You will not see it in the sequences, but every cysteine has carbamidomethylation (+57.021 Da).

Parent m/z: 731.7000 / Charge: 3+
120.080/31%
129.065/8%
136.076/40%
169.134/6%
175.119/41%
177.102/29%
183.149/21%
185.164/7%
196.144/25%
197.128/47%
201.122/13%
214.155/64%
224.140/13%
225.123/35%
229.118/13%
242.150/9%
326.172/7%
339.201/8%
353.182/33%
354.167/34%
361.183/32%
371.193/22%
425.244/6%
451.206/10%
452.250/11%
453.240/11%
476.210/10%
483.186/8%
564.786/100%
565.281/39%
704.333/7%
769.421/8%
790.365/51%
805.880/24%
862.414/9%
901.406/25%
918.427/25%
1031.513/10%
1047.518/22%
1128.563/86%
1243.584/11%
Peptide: QIEVLGFYDPLQGKEDADR
ID confidence: 99%
Mods: none; Chemical formula: C97H149N25O33; Error: +1.5 ppm; Explained intensity: 79%; Bonds covered: 12 of 18
Peak labels:
  175.119 y1
  361.183 y3
  476.210 y4
  790.365 y7
  918.427 y8
  1031.513 y9
  1128.563 y10
  564.786 y10(2+)
  1243.584 y11
  805.880 y14(2+)
  862.414 y15(2+)
  242.150 b2
  371.193 b3
  901.406 y8-NH3
  451.206 y8-NH3(2+)
  224.140 b2-H2O
  225.123 b2-NH3
  353.182 b3-H2O
  354.167 b3-NH3
  452.250 b4-H2O
  769.421 b7-H2O
  1047.518 b9-H2O
  214.155 a2
  201.122 int(EV-CO)
  229.118 int(EV)
  326.172 int(DPL)
  339.201 int(PLQ)
  483.186 int(GFYD)
  120.080 Imm-F
  136.076 Imm-Y

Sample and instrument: The sample analysed here came from Arabidopsis thaliana. Sample conditions: material: seedlings; genotype: expressing LTi6b-GFP; treatment: control bait LTi6b-GFP; time: 10 days old; extract: GFP-Trap immunoprecipitation, on-bead trypsin digest. The protease here was trypsin. The spectra come from Q Exactive, and fragmentation was by HCD.